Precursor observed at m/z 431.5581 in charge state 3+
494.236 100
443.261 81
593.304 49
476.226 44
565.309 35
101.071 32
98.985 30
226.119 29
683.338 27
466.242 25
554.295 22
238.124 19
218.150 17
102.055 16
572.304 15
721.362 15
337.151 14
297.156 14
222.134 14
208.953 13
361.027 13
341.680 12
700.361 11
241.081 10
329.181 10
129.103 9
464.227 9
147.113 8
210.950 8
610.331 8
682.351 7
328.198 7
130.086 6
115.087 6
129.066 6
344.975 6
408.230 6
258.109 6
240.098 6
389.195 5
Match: RYSSVQEPQAK - high
Mods: none; Molecular formula: C55H89N17O19; Theoretical neutral mass: 1291.6521 Da; Error: +0.3 ppm; Matched intensity: 81%; Measured neutral mass: 1291.652 Da; Residues the ladder does not order: R1-S4, P8-Q9
Fragment annotation:
ion	m/z
y1	147.113
y2	218.150
y4	443.261
y4²⁺	222.134
y5	572.304
y6	700.361
b4	494.236
b5	593.304
b5²⁺	297.156
b6	721.362
y1-H2O	129.103
y1-NH3	130.086
y3-H2O	328.198
y3-NH3	329.181
y5-H2O	554.295
y6-H2O	682.351
y6-NH3	683.338
y6-H2O²⁺	341.680
b3-H2O	389.195
b4-H2O	476.226
a4	466.242
a5	565.309
internal-PQ	226.119
internal-QE-H2O	240.098
internal-QE	258.109
imm Q	101.071
imm E	102.055

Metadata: Sample source (organism): Toxoplasma gondii GT1. RON4 immunoprecipitate run into SDS-PAGE gel, in-gel trypsin digestion, nanoLC (Easy nLC 1000, C18) on Q Exactive Plus Orbitrap. enzyme=trypsin. Recorded on Q Exactive Plus.